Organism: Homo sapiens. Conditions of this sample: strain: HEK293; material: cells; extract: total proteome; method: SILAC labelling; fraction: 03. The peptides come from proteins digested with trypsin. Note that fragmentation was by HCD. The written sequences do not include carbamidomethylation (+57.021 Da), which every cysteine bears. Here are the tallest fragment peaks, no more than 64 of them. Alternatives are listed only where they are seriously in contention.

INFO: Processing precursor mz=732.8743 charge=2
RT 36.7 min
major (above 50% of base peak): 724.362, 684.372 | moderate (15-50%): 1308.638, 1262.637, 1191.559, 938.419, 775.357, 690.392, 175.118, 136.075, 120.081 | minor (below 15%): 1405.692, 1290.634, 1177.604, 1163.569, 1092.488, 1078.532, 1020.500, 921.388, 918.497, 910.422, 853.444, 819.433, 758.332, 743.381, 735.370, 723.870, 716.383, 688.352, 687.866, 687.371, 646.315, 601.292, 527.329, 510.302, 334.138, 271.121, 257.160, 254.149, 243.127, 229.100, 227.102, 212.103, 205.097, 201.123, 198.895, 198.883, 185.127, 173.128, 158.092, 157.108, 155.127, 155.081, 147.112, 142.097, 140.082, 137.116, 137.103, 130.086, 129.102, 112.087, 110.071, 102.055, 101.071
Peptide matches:
  RMVCVEYPGVVR, very high, 99%
Monoisotopic mass: 1463.7377 Da
Precursor error: -2.5 ppm
Explained intensity: 63%
Bond coverage: 10 of 11
Species: Homo sapiens
Order not shown by the fragments: P8-G9
Peaks accounted for: y1 at 175.12, y5 at 527.33, y6 at 690.39, y7 at 819.43, y8 at 918.50, y9 at 1078.53, y10 at 1177.60, y11 at 1308.64, b5 at 646.32, b6 at 775.36, b7 at 938.42, b9 at 1092.49, b10 at 1191.56, b11 at 1290.63, y1-H2O at 157.11, y1-NH3 at 158.09, y2-NH3 at 257.16, y5-NH3 at 510.30, b2-NH3 at 271.12, b6-NH3 at 758.33, b7-NH3 at 921.39, a7 at 910.42, a10 at 1163.57, a11 at 1262.64, precursor-H2O²⁺ at 723.87, precursor-NH3²⁺ at 724.36, int PG at 155.08, int PGV at 254.15, immonium E at 102.06, immonium R-NH3 at 112.09, immonium Y at 136.08